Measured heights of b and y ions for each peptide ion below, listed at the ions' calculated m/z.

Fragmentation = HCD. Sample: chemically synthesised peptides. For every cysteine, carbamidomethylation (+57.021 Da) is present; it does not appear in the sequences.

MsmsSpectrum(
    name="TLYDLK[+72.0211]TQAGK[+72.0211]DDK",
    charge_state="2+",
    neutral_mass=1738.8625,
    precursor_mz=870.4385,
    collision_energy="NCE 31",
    ms2=[(147.11, 28, "y1"), (215.14, 30, "b2"), (262.14, 8, "y2"), (378.20, 3, "b3"), (454.24, 12, "b7^2"), (493.23, 17, "b4"), (518.27, 1, "b8^2"), (567.79, 1, "y9^2"), (577.28, 2, "y4"), (582.30, 1, "b10^2"), (606.31, 6, "b5"), (624.33, 1, "y10^2"), (634.30, 18, "y5"), (705.34, 21, "y6"), (833.40, 12, "y7"), (907.48, 100, "b7"), (934.45, 33, "y8"), (1035.54, 1, "b8"), (1106.57, 1, "b9"), (1134.56, 16, "y9"), (1247.65, 4, "y10"), (1362.67, 11, "y11"), (1525.74, 9, "y12")]
)

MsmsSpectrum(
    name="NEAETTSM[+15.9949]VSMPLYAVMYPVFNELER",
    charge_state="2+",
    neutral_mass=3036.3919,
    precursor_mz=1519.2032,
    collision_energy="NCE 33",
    ms2=[(175.12, 22, "y1"), (244.09, 23, "b2"), (304.16, 8, "y2"), (315.13, 21, "b3"), (417.25, 13, "y3"), (444.17, 9, "b4"), (545.22, 8, "b5"), (660.33, 13, "y5"), (807.40, 17, "y6"), (1003.52, 100, "y8"), (1166.58, 46, "y9"), (1297.62, 36, "y22^2"), (1297.62, 36, "y10"), (1396.69, 19, "y11"), (1397.66, 23, "y24^2"), (1467.73, 28, "y12"), (1630.79, 11, "y13"), (1840.93, 25, "y15")]
)

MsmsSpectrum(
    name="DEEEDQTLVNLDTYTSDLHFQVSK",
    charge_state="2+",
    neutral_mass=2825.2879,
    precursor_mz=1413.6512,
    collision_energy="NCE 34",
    ms2=[(147.11, 17, "y1"), (234.14, 36, "y2"), (245.08, 99, "b2"), (333.21, 39, "y3"), (374.12, 100, "b3"), (461.27, 27, "y4"), (503.16, 41, "b4"), (608.34, 88, "y5"), (618.19, 66, "b5"), (745.40, 86, "y6"), (746.25, 16, "b6"), (847.30, 84, "b7"), (858.48, 60, "y7"), (960.38, 19, "b8"), (1060.54, 39, "y9"), (1161.59, 43, "y10"), (1324.65, 50, "y11"), (1425.70, 61, "y12"), (1540.73, 55, "y13"), (1653.81, 19, "y14"), (1767.85, 52, "y15"), (1866.92, 41, "y16")]
)

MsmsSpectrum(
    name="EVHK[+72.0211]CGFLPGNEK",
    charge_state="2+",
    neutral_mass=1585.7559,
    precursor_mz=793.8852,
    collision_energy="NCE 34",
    ms2=[(147.11, 10, "y1"), (229.12, 4, "b2"), (276.16, 4, "y2"), (390.20, 5, "y3"), (447.22, 7, "y4"), (544.27, 100, "y5"), (657.36, 12, "y6"), (804.43, 4, "y7"), (861.45, 16, "y8")]
)

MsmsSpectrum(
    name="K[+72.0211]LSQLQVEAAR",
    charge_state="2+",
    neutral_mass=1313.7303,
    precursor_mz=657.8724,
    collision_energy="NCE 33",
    ms2=[(175.12, 18, "y1"), (246.16, 4, "y2"), (314.21, 17, "b2"), (317.19, 8, "y3"), (401.24, 9, "b3"), (446.24, 9, "y4"), (529.30, 3, "b4"), (545.30, 13, "y5"), (642.38, 2, "b5"), (673.36, 24, "y6"), (786.45, 21, "y7"), (914.51, 17, "y8"), (1001.54, 100, "y9"), (1114.62, 17, "y10")]
)

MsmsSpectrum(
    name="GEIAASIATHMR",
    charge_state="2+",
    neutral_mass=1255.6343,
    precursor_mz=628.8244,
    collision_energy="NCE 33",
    ms2=[(175.12, 20, "y1"), (187.07, 36, "b2"), (300.16, 43, "b3"), (306.16, 7, "y2"), (364.70, 2, "y6^2"), (371.19, 18, "b4"), (408.21, 5, "y7^2"), (442.23, 6, "b5"), (443.22, 9, "y3"), (443.73, 10, "y8^2"), (479.25, 10, "y9^2"), (529.26, 3, "b6"), (535.79, 7, "y10^2"), (544.27, 22, "y4"), (615.30, 59, "y5"), (728.39, 32, "y6"), (815.42, 94, "y7"), (886.46, 100, "y8"), (951.49, 2, "b10"), (957.49, 87, "y9"), (1070.58, 10, "y10")]
)

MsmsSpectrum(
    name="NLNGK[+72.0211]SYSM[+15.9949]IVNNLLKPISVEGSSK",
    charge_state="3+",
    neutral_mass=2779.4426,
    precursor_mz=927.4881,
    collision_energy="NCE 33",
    ms2=[(147.11, 17, "y1"), (228.13, 59, "b2"), (234.14, 11, "y2"), (321.18, 7, "y3"), (342.18, 18, "b3"), (378.20, 21, "y4"), (399.20, 9, "b4"), (507.24, 15, "y5"), (599.31, 13, "b5"), (606.31, 7, "y6"), (693.34, 23, "y7"), (792.95, 17, "y15^2"), (903.48, 100, "y9"), (923.01, 7, "y17^2"), (966.53, 9, "y18^2"), (1031.57, 36, "y10"), (1048.06, 9, "y19^2"), (1144.66, 22, "y11"), (1257.74, 13, "y12"), (1371.78, 9, "y13"), (1485.83, 19, "y14"), (1584.90, 10, "y15")]
)

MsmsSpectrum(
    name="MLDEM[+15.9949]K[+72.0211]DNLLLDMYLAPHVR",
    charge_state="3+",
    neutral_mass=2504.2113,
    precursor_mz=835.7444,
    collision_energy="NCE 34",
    ms2=[(175.12, 100, "y1"), (245.13, 11, "b2"), (274.19, 8, "y2"), (428.25, 13, "y7^2"), (508.30, 37, "y4"), (579.34, 10, "y5"), (692.42, 10, "y6"), (855.48, 15, "y7"), (986.52, 15, "y8"), (1101.55, 33, "y9"), (1214.64, 28, "y10")]
)